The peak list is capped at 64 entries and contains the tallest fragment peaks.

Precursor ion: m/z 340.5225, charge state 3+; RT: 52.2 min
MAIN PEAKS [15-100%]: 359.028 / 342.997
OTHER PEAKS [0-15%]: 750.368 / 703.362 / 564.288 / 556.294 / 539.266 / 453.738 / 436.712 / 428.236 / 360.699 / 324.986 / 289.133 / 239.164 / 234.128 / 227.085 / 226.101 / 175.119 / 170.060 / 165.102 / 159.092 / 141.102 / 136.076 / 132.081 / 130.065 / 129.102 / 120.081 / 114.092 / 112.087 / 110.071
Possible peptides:
1. IWFQNRR, 0.98
Formula: C47H70N16O10
Theoretical neutral mass: 1018.5461 Da
Intensity explained: 17%
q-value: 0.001
Observed mass: 1018.546 Da
Peak assignments:
imm R-NH3	112.087
imm F	120.081
imm W	159.092
y1	175.119
y5 2+	360.699
y3-NH3	428.236
y6 2+	453.738
y4-NH3	556.294
y5-NH3	703.362

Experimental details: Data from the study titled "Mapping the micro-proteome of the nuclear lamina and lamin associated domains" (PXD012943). The sample was sourced from Mus musculus. Protein digestion was performed with trypsin. The spectra come from LTQ Orbitrap, and fragmentation was by HCD.